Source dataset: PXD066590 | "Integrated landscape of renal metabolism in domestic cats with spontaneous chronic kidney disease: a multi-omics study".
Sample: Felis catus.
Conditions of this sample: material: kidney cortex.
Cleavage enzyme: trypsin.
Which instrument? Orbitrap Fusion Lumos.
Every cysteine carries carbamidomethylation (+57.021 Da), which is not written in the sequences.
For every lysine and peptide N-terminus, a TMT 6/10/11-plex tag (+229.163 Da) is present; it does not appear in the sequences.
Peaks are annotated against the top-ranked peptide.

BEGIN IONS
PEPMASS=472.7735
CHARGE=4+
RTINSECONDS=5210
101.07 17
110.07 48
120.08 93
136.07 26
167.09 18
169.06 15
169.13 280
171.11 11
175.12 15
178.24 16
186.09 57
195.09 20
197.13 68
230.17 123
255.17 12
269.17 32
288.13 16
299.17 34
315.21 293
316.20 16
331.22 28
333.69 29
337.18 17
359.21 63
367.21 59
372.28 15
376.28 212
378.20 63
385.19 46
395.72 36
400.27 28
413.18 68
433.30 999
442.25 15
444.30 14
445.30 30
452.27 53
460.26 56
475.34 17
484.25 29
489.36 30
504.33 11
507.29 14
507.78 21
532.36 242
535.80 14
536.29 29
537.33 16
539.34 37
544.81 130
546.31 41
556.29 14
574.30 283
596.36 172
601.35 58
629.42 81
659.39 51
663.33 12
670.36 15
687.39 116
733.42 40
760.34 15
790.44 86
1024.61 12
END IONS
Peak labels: y(1) 376.28, y(2) 539.34, y(3) 596.36, y(4) 733.42, y(4)++ 367.21, y(5) 790.44, y(5)++ 395.72, y(6)++ 452.27, y(8)++ 544.81, y(9)++ 601.35, b(1) 359.21, b(2) 460.26, b(3) 574.30, b(4) 687.39, y(7)-NH3++ 507.78, y(8)-NH3++ 536.29, b(2)-H2O 442.25, b(3)-H2O 556.29, b(4)-NH3 670.36, a(1) 331.22, a(3) 546.31, a(4) 659.39, LGQ internal 299.17, Q immonium 101.07, H immonium 110.07, Y immonium 136.07, intact tag 230.17
First choice: ETNILGQIGHGYK
Probability: 99%
Alternatives: none found
PTMs: only the fixed ones | Calculated monoisotopic mass: 1887.0620 Da | Precursor error: +1.5 ppm | Bonds covered: 11 of 12 | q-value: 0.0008 | Protein: Short/branched chain specific acyl-CoA dehydrogenase, mitochondrial (ACADSB, A0ABI7X857) | Measured neutral mass: 1887.065 Da | Cleavage: one end was not made by the enzyme